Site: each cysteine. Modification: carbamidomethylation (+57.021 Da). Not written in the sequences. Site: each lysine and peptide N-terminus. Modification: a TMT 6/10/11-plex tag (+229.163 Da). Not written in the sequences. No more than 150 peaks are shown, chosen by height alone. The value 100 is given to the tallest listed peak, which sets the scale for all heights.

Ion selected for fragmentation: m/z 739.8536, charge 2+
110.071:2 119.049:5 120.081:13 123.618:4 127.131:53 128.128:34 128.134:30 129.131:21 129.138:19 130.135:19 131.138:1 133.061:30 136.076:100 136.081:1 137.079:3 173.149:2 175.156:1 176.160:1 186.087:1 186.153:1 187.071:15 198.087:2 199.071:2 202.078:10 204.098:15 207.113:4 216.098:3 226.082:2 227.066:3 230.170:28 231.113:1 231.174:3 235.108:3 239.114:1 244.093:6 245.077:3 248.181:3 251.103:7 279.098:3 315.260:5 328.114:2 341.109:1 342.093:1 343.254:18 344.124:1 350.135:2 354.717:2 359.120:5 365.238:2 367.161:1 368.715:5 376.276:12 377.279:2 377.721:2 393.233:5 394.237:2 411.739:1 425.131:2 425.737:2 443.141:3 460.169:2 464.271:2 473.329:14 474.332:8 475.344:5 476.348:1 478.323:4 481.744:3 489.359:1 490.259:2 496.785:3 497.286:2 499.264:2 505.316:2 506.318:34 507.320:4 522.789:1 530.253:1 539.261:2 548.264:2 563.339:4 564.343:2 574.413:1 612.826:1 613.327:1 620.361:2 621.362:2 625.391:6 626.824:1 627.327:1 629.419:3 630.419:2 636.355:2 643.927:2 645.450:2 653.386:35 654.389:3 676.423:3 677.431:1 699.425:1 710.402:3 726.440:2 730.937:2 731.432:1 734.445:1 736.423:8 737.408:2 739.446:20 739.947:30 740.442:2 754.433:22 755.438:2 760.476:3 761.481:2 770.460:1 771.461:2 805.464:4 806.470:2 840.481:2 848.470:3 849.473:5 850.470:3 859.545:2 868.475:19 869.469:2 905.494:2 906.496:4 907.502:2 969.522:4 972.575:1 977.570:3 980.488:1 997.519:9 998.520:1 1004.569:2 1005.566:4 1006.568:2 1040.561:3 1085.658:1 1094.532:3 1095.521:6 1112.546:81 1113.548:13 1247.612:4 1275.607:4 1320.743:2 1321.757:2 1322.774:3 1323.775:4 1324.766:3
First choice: LYFTNEDYAN - 0.99
Formula: C65[13C]4H96N13[15N]O22; Calculated mass: 1477.6928 Da; Error: -0.1 ppm; Matched intensity: 71%; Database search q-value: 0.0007; Precursor neutral mass: 1477.693 Da; Specificity: one end was not made by the enzyme
Fragment annotation: y1 133.061; y2 204.098; y3 367.161; b1 343.254; b2 506.318; b3 653.386; b4 754.433; b5 868.475; b6 997.519; b7 1112.546; b8 1275.607; y2-H2O 186.087; y2-NH3 187.071; y3-NH3 350.135; b4-H2O 736.423; b6-NH3 980.488; b7-H2O 1094.532; b7-NH3 1095.521; a1 315.260; a2 478.323; a3 625.391; a4 726.440; a5 840.481; a6 969.522; a8 1247.612; TN-H2O internal 198.087; YA-CO internal 207.113; TN internal 216.098; NE-H2O internal 226.082; ED-H2O internal 227.066; YA internal 235.108; NE internal 244.093; ED internal 245.077; DY-CO internal 251.103; DY internal 279.098; NED-H2O internal 341.109; NED internal 359.120; TNED internal 460.169; immonium F 120.081; immonium Y 136.076; tag ion 230.170; reporter ion 127.131; reporter ion 128.128; reporter ion 128.134; reporter ion 129.131; reporter ion 129.138; reporter ion 130.135; reporter ion 131.138; immonium Y M+1 137.079; tag ion M+1 231.174; b2 M+1 507.320; b3 M+1 654.389; b4 M+1 755.438; b6 M+1 998.520; b7 M+1 1113.548

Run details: Sample: Chryseobacterium sp. P567. The proteins underwent trypsin digestion. Fragmentation was carried out by HCD, with Orbitrap Exploris 480 as the instrument.